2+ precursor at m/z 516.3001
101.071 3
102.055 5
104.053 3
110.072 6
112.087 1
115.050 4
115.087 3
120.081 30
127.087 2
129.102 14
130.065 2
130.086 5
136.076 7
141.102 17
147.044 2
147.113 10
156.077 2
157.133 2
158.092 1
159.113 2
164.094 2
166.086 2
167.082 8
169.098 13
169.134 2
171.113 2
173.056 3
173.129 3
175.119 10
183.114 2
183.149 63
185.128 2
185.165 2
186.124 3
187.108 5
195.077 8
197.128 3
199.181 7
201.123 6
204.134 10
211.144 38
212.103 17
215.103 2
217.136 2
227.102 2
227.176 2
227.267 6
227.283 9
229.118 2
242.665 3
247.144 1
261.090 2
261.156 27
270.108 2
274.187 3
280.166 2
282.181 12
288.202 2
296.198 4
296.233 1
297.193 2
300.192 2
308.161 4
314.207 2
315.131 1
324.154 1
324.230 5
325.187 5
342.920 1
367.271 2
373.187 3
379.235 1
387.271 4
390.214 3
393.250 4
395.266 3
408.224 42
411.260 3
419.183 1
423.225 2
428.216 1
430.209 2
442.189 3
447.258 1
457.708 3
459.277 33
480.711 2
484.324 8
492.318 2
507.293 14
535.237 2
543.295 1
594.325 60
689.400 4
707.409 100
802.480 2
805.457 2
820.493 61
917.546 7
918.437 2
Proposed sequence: [+43.0058]-APLLSVFGGK
Posterior probability: 0.75
Other candidates: anything else, 0.25
What each peak is: 115.050 b1+; 120.081 imm F; 129.102 y1-H2O+; 130.086 y1-NH3+; 147.113 y1+; 173.129 internal LS-CO; 183.114 internal LS-H2O; 183.149 internal PL-CO; 186.124 y2-H2O+; 187.108 y2-NH3+; 199.181 internal LL-CO; 201.123 internal LS; 204.134 y2+; 211.144 internal PL; 212.103 b2+; 227.176 internal LL; 247.144 internal VF; 261.156 y3+; 282.181 internal LSV-H2O; 296.198 internal LLS-H2O; 297.193 a3+; 300.192 internal LSV; 314.207 internal LLS; 324.230 internal PLL; 325.187 b3+; 390.214 y4-H2O+; 408.224 y4+; 411.260 internal PLLS; 447.258 internal LSVF; 459.277 y9++; 507.293 y5+; 594.325 y6+; 689.400 y7-H2O+; 707.409 y7+; 802.480 y8-H2O+; 820.493 y8+; 917.546 y9+

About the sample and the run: The proteins underwent trypsin digestion. The method of fragmentation was HCD.